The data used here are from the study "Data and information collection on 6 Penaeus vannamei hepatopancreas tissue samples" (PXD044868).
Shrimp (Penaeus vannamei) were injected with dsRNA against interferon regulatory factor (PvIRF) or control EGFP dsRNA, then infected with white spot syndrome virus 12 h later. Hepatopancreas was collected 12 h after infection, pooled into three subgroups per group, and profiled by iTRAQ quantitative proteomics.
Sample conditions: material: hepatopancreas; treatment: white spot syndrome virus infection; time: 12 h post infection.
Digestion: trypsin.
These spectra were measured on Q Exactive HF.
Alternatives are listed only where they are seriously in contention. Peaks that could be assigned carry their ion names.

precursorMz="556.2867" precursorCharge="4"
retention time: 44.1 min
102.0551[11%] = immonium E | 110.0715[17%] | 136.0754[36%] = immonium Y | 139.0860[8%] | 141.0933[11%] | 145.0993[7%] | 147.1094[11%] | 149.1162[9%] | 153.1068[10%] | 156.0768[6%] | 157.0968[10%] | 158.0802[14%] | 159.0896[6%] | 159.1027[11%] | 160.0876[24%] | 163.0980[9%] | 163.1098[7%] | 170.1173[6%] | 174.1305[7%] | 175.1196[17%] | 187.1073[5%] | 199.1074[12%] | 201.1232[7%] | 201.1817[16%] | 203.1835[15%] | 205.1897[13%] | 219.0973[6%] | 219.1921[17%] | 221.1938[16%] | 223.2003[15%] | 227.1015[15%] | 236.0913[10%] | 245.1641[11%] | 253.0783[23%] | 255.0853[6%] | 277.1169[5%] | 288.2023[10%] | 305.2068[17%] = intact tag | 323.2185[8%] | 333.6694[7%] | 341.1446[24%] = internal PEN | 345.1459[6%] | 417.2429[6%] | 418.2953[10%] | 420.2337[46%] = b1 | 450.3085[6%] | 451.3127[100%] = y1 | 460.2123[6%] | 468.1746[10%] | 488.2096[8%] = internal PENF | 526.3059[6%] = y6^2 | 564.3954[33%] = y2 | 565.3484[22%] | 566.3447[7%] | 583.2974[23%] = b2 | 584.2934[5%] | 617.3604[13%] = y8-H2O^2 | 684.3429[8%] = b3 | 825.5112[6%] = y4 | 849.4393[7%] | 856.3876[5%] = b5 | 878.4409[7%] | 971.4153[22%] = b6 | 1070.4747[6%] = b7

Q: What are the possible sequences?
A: [+304.2054]-DYTGDDVTPENFLK[+304.2054]
Confidence: 99%
Alternative assignments: none

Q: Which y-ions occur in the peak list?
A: y1, y2, y4 and y6.